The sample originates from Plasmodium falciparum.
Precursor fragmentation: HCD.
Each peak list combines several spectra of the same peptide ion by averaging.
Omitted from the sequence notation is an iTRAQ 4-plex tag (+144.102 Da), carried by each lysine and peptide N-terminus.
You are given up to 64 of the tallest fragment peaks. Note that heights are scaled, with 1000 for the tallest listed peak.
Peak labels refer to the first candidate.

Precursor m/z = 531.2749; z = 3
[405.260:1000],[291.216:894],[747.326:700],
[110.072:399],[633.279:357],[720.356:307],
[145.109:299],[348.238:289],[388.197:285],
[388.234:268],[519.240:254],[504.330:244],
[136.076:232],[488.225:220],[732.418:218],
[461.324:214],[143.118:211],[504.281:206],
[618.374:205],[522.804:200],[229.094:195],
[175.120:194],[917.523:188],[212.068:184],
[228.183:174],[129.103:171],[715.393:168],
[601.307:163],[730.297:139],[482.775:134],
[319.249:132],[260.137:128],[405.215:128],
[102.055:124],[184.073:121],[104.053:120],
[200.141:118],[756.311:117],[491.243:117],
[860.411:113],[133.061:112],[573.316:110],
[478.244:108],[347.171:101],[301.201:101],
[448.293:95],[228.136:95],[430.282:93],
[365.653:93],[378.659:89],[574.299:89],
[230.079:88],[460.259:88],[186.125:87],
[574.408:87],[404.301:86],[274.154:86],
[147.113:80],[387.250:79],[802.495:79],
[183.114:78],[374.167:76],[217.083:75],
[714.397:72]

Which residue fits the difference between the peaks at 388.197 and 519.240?
The distance between the peaks is 131.043, which fits the residue mass of methionine (M), 131.040.

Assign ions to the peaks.
291.216 -> y1 | 405.260 -> y2 | 504.330 -> y3 | 618.374 -> y4 | 732.418 -> y5 | 274.154 -> b1 | 388.197 -> b2 | 519.240 -> b3 | 633.279 -> b4 | 747.326 -> b5 | 860.411 -> b6 | 387.250 -> y2-H2O | 388.234 -> y2-NH3 | 715.393 -> y5-NH3 | 730.297 -> b5-NH3 | 491.243 -> a3 | 200.141 -> NL-CO internal | 228.136 -> NL internal | 229.094 -> NN internal | 102.055 -> immonium E | 104.053 -> immonium M | 145.109 -> whole tag

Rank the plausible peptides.
#1 ENMNNLNNVNK	99%

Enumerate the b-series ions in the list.
b1, b2, b3, b4, b5 and b6.

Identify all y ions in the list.
y1, y2, y3, y4 and y5.

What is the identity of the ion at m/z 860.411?
The ion at m/z 860.411 is b6, corresponding to the first 6 residues (ENMNNL), charge 1+.